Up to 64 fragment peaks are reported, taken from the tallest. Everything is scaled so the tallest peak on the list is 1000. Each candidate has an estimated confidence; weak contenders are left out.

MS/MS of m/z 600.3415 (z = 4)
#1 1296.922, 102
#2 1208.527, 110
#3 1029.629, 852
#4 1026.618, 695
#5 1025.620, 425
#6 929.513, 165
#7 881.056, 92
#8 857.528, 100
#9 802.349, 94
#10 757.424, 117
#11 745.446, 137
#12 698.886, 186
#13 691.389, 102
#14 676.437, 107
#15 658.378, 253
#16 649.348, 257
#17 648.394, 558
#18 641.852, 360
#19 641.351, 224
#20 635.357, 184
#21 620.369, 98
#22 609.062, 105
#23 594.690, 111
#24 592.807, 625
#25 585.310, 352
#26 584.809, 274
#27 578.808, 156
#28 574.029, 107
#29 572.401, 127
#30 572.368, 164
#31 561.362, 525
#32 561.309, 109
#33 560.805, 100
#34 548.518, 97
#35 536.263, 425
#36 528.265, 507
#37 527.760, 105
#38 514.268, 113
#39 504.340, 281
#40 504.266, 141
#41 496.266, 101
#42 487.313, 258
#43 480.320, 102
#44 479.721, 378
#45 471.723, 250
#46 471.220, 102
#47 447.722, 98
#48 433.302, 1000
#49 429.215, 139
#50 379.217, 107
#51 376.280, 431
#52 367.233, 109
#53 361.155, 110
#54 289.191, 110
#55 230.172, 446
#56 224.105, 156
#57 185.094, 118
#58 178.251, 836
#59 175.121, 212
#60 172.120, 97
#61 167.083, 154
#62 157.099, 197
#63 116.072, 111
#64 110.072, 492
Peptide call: (tmt)-M(ox)EQNH(ox)GLLIVLSGPSGAGK(tmt) (more likely than not)
Measured neutral mass: 2397.337 Da
Peak annotations:
mz,ion
433.30,y2
592.81,b8++
648.39,y5
561.36,y4
110.07,imm(H)
230.17,intact tag
376.28,y1
536.26,b7++
479.72,b6++
504.34,y3
487.31,y3-NH3
649.35,b9++
698.89,b10++
745.45,y6

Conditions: The sample was taken from Desulfitobacterium hafniense DCB-2. Experimental condition: strain: DCB-2; material: cells; extract: OFF-Gel peptide fraction; fraction: 09. Proteolysis: trypsin. For these measurements the instrument was Orbitrap Fusion Lumos and fragmentation was done by HCD.